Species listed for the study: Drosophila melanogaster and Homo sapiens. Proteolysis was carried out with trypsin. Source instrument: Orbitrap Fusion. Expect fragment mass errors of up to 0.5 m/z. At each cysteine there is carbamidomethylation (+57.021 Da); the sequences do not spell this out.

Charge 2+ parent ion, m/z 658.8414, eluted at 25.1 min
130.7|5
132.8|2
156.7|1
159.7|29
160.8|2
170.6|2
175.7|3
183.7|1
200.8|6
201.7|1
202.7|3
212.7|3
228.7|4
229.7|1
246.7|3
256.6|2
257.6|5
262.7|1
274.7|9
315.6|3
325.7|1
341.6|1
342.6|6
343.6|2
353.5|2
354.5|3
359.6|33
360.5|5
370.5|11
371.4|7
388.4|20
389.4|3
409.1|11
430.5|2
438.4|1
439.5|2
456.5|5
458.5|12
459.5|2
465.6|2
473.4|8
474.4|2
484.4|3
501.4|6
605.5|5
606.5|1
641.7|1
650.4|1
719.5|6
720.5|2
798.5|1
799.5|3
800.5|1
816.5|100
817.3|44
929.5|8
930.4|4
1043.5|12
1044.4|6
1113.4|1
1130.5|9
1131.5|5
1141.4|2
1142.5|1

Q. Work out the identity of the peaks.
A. {"y3": 359.6, "y4": 458.5, "y5": 605.5, "y6": 719.5, "y7": 816.5, "y7 2+": 409.1, "y8": 929.5, "y9": 1043.5, "y10": 1130.5, "b3": 388.4, "b4": 501.4, "y7-NH3": 799.5, "b3-H2O": 370.5, "b4-NH3": 484.4, "a4": 473.4, "y3 iso1": 360.5, "b3 iso1": 389.4, "y4 iso1": 459.5, "y5 iso1": 606.5, "y6 iso1": 720.5, "y7-NH3 iso1": 800.5, "y7 iso1": 817.3, "y8 iso1": 930.4, "y9 iso1": 1044.4, "y10 iso1": 1131.5}

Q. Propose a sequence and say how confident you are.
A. WSNLPNFVPSR, 0.99